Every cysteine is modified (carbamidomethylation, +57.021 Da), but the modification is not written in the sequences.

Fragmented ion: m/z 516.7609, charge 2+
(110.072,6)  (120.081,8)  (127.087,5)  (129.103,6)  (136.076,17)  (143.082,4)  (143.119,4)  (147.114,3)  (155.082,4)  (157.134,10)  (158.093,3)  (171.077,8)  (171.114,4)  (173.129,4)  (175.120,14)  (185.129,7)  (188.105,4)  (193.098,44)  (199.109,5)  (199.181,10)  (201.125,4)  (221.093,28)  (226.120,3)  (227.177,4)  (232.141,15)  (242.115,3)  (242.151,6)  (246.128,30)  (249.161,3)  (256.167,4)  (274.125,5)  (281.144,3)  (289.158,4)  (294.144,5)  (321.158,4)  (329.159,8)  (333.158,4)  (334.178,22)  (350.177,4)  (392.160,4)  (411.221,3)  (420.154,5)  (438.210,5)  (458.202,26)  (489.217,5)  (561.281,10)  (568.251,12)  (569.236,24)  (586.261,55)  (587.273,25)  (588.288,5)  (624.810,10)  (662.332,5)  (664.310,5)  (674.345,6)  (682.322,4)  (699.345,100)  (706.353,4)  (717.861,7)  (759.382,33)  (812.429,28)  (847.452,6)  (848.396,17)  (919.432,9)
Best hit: IAGGFPEAN[+0.9840]R, probability 70%
Annotation:
(110.072,6) [n/a]  (120.081,8) [imm F]  (127.087,5) [n/a]  (129.103,6) [n/a]  (136.076,17) [n/a]  (143.082,4) [n/a]  (143.119,4) [n/a]  (147.114,3) [n/a]  (155.082,4) [n/a]  (157.134,10) [a2+]  (158.093,3) [y1-NH3+]  (171.077,8) [n/a]  (171.114,4) [n/a]  (173.129,4) [n/a]  (175.120,14) [y1+]  (185.129,7) [b2+]  (188.105,4) [n/a]  (193.098,44) [n/a]  (199.109,5) [n/a]  (199.181,10) [n/a]  (201.125,4) [n/a]  (221.093,28) [n/a]  (226.120,3) [n/a]  (227.177,4) [n/a]  (232.141,15) [n/a]  (242.115,3) [n/a]  (242.151,6) [b3+]  (246.128,30) [n/a]  (249.161,3) [n/a]  (256.167,4) [n/a]  (274.125,5) [n/a]  (281.144,3) [n/a]  (289.158,4) [n/a]  (294.144,5) [y5++]  (321.158,4) [n/a]  (329.159,8) [n/a]  (333.158,4) [n/a]  (334.178,22) [n/a]  (350.177,4) [n/a]  (392.160,4) [n/a]  (411.221,3) [n/a]  (420.154,5) [n/a]  (438.210,5) [n/a]  (458.202,26) [n/a]  (489.217,5) [n/a]  (561.281,10) [n/a]  (568.251,12) [n/a]  (569.236,24) [n/a]  (586.261,55) [n/a]  (587.273,25) [n/a]  (588.288,5) [n/a]  (624.810,10) [n/a]  (662.332,5) [n/a]  (664.310,5) [n/a]  (674.345,6) [n/a]  (682.322,4) [n/a]  (699.345,100) [n/a]  (706.353,4) [n/a]  (717.861,7) [n/a]  (759.382,33) [n/a]  (812.429,28) [n/a]  (847.452,6) [n/a]  (848.396,17) [y8+]  (919.432,9) [y9+]

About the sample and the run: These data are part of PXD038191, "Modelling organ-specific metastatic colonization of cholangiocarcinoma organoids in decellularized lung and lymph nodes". Organism: Homo sapiens. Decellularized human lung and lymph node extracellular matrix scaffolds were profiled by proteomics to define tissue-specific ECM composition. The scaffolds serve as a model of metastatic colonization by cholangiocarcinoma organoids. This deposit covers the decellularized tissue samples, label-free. Conditions of this sample: material: decellularized lung tissue. Proteolytic enzyme: trypsin. The measurements used Orbitrap Fusion Lumos as the mass spectrometer and HCD for fragmentation.